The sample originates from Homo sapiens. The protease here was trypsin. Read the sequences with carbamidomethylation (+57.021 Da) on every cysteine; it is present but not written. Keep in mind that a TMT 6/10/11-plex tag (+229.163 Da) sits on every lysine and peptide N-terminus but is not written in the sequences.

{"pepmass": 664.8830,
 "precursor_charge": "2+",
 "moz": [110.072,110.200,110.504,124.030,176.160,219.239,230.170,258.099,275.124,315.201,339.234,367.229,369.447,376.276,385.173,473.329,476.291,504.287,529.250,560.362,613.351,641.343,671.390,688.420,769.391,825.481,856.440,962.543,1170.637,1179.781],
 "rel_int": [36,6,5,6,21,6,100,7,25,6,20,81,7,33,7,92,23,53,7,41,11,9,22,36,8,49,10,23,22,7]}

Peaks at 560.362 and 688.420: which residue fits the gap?
gap=128.058; residue=glutamine (Q); residue mass=128.059

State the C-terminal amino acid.
Lysine, i.e. K.

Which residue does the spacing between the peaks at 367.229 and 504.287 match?
The residue mass of histidine (H) is 137.059, which matches the gap of 137.058.

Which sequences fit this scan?
HHHQSPK
Estimated probability: 0.99

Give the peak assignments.
376.276: y1
473.329: y2
560.362: y3
688.420: y4
825.481: y5
962.543: y6
367.229: b1
504.287: b2
641.343: b3
856.440: b5
671.390: y4-17
339.234: a1
476.291: a2
613.351: a3
275.124: int(HH)
110.072: Imm-H
230.170: tag ion

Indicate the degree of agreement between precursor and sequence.
With a calculated m/z of 664.8830, the error comes to 0.0 ppm.

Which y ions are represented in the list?
y1, y2, y3, y4, y5 and y6.

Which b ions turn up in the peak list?
b1, b2, b3 and b5.